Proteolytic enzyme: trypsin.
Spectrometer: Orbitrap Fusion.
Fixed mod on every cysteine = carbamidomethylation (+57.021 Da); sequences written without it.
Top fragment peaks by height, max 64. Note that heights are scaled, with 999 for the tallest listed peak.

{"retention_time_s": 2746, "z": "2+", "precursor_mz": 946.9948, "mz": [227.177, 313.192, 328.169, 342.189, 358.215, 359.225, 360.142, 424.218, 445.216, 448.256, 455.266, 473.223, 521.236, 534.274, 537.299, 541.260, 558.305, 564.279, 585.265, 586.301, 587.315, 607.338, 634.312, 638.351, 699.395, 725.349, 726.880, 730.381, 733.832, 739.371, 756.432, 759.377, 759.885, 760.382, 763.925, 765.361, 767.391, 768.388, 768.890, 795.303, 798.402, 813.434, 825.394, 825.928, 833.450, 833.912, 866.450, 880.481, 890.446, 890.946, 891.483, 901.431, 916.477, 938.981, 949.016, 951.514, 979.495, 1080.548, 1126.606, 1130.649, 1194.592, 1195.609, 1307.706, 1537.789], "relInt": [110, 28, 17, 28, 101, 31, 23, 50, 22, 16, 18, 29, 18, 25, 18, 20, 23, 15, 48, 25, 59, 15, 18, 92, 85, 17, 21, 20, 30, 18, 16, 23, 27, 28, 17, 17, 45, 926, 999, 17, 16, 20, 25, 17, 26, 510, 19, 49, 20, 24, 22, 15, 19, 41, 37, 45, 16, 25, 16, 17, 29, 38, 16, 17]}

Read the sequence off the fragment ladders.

In neutral form, the 2+ precursor at m/z 946.9948 has a mass of 1891.975 Da.

y series from the C-terminal end, starting value H2O + H+ (19.018):
y? 424.218: +405.200 = a stretch that the mass alone does not identify
y? 537.299: +113.081 = L/I
y? 638.351: +101.052 = T
y? 767.391: +129.040 = E
y? 880.481: +113.090 = L/I
y? 951.514: +71.033 = A
y? 1080.548: +129.034 = E
y? 1194.592: +114.044 = N
From the last y ion to the intact peptide (MH+): 698.39 = a stretch that the mass alone does not identify

b ladder, starting at 1.007 for a proton, read from the N-terminus:
b2 227.177: +226.170 = possibly L/I + L/I
b3 358.215: +131.038 = M
b4 455.266: +97.051 = P
b5 586.301: +131.035 = M
b6 699.395: +113.094 = L/I
b7 813.434: +114.039 = N
b? 1126.606: +313.172 = a stretch that the mass alone does not identify

These singly charged ions give only part of the sequence: <226.170>MPMLNEALETL<405.200>. Any L could be I.

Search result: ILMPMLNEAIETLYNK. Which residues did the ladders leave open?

The gap of 226.170 is IL, calculated 226.168.
The gap of 405.200 is YNK, calculated 405.201.
The whole peptide comes to 1891.979 Da, against 1891.975 measured.

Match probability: 99%
Peak annotations: 227.18 [b2], 358.22 [b3], 360.14 [int. MPM], 424.22 [y3], 455.27 [b4], 473.22 [int. LMPM], 537.30 [y4], 585.27 [int. PMLNE], 586.30 [b5], 638.35 [y5], 699.40 [b6], 759.38 [y13-H2O²⁺], 759.89 [y13-NH3²⁺], 760.38 [y13-NH3²⁺ iso1], 767.39 [y6], 768.39 [y13²⁺], 768.89 [y13²⁺ iso1], 813.43 [b7], 825.39 [y14-NH3²⁺], 833.91 [y14²⁺], 880.48 [y7], 890.45 [y15²⁺], 890.95 [y15²⁺ iso1], 951.51 [y8], 1080.55 [y9], 1126.61 [b10], 1194.59 [y10], 1307.71 [y11]